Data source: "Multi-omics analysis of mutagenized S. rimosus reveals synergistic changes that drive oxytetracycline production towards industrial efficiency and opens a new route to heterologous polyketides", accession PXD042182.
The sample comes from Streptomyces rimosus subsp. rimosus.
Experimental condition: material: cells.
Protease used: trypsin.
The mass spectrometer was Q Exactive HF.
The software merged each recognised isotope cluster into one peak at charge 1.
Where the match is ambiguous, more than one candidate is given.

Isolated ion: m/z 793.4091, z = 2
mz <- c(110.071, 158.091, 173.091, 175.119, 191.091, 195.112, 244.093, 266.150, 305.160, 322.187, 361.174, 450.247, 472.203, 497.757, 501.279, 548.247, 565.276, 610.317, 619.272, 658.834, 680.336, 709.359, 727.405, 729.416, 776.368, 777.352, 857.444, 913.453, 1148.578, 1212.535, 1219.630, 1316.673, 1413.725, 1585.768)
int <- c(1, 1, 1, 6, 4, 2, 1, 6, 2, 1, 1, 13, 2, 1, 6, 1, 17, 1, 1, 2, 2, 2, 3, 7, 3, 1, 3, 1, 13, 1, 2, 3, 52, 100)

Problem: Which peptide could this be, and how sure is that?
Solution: {"TAPPAPGHGALDSPAAR": "secure"}

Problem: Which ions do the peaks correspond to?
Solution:
m/z 110.071: Imm-H
m/z 158.091: y1-NH3
m/z 173.091: b2
m/z 175.119: y1
m/z 266.150: int. APP
m/z 497.757: y10(2+)
m/z 501.279: y5
m/z 610.317: y13(2+)
m/z 658.834: y14(2+)
m/z 857.444: b10
m/z 1148.578: y12
m/z 1219.630: y13
m/z 1316.673: y14
m/z 1413.725: y15

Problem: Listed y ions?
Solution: y1, y5, y10, y12, y13, y14 and y15.

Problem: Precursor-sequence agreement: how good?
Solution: The calculated m/z equals 793.4077; accordingly, the error equals +1.8 ppm.

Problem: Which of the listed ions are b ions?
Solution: b2 and b10.

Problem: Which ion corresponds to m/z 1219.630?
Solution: The annotation at m/z 1219.630 is y13, which stands for the last 13 residues (APGHGALDSPAAR), charge 1+.